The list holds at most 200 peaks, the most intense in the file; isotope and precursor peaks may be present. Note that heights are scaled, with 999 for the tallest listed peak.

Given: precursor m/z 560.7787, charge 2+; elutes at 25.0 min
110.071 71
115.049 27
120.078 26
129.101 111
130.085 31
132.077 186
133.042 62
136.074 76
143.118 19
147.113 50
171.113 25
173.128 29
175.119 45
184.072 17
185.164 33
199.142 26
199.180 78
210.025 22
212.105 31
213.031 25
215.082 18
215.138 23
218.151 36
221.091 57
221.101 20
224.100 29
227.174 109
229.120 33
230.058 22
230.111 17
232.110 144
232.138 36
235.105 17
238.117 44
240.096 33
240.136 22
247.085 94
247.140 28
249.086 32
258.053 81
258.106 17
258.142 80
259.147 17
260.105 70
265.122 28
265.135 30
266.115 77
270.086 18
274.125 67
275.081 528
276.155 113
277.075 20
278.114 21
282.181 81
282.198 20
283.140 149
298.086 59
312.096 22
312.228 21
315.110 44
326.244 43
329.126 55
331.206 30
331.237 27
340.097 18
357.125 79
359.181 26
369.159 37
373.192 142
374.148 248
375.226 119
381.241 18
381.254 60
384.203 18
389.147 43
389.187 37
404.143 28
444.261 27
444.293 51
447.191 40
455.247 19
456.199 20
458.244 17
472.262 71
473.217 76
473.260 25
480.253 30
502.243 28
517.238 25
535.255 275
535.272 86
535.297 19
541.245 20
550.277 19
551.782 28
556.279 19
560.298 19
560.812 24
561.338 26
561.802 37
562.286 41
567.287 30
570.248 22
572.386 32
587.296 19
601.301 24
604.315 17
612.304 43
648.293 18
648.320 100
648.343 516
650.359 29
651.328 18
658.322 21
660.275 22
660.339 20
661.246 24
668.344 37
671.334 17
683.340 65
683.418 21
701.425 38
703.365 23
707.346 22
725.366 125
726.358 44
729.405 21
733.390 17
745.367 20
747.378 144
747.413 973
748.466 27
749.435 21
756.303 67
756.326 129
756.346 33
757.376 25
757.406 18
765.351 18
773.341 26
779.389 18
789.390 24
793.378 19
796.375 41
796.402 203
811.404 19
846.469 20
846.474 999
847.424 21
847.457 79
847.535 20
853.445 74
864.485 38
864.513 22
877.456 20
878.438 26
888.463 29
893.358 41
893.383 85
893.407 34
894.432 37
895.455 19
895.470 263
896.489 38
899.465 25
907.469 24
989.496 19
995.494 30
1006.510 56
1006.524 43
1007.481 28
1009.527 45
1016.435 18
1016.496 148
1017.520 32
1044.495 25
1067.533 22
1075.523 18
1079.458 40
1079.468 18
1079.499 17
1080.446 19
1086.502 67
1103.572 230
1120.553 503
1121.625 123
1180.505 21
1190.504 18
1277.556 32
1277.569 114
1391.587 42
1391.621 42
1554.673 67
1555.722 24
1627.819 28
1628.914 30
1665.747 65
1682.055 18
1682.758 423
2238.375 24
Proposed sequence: NC(+57.02)VVLC(+57.02)VEK, probability 0.99
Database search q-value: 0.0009
Neutral mass: 1119.543 Da
Assigned peaks: 129.101 y1-H2O, 130.085 y1-NH3, 133.042 imm C(cam), 147.113 y1, 247.085 a2, 258.053 b2-NH3, 258.142 y2-H2O, 259.147 y2-H2O iso1, 275.081 b2, 276.155 y2, 312.228 internal VVL, 357.125 b3-NH3, 373.192 internal VLC(+57.02), 374.148 b3, 375.226 y3, 389.147 internal C(+57.02)VE, 472.262 internal C(+57.02)VVL, 473.217 b4, 517.238 y4-H2O, 535.255 y4, 648.343 y5, 729.405 y6-H2O, 747.413 y6, 846.474 y7, 1006.510 y8, 1120.553 p

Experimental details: Origin (species): Schistosoma haematobium. Sample conditions: strain: Egyptian strain. Proteolysis was carried out with trypsin. The instrument in this experiment was TripleTOF 5600.